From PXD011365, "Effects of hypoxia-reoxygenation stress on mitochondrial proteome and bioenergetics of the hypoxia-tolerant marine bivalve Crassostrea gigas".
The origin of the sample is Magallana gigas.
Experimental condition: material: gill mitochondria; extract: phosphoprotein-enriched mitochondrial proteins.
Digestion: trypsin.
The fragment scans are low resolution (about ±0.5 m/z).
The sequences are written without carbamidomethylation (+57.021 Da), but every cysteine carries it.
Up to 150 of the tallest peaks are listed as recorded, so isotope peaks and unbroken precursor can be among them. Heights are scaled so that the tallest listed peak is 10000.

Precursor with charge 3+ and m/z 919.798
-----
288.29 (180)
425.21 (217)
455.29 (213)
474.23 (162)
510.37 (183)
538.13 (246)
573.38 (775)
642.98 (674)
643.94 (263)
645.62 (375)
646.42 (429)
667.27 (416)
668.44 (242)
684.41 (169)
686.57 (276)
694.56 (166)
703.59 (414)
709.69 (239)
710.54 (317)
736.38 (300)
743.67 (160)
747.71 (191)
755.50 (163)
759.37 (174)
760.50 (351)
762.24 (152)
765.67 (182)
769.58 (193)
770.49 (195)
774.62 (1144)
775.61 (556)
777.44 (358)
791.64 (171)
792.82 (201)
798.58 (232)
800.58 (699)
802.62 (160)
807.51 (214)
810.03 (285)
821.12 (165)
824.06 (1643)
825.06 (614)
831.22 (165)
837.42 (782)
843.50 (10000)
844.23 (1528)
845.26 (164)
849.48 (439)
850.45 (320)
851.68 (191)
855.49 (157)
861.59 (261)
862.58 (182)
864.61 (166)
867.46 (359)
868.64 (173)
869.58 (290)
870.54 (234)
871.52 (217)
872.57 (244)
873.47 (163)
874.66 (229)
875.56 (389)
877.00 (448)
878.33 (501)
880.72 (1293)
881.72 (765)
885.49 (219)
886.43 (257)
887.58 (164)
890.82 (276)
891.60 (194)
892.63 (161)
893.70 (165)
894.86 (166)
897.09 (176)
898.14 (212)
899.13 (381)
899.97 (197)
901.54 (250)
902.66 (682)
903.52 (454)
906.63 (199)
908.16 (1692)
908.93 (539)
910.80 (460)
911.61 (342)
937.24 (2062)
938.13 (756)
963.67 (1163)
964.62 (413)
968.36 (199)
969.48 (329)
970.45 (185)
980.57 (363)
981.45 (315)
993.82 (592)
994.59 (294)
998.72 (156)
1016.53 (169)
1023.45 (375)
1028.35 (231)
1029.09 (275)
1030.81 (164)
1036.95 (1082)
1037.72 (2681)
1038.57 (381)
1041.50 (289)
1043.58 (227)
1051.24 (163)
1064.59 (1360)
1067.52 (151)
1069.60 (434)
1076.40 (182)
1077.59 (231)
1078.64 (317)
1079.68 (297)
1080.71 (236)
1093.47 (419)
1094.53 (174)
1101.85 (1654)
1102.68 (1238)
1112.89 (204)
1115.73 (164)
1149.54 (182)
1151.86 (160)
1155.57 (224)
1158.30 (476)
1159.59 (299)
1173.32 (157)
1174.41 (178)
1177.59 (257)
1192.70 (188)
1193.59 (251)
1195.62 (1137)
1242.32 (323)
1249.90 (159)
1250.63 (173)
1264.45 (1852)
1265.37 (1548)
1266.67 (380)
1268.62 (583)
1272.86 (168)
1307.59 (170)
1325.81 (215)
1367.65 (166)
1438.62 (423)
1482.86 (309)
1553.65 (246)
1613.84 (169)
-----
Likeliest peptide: ETPDLESIILVEEPSEEMKELAQK [high, 99%]
Formula: C119H197N27O45S
Theoretical neutral mass: 2756.3678 Da
Share of listed intensity explained: 31%
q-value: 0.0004
Measured neutral mass: 2756.372 Da
Fragment matches:
843.50,y22 3+
937.24,y16 2+
1264.45,y22 2+
1101.85,y19 2+
824.06,y14 2+
880.72,y15 2+
774.62,y13 2+ or b14-H2O 2+
1036.95,y18 2+
1158.30,y20 2+
667.27,b6-H2O
885.49,b8
425.21,b4-H2O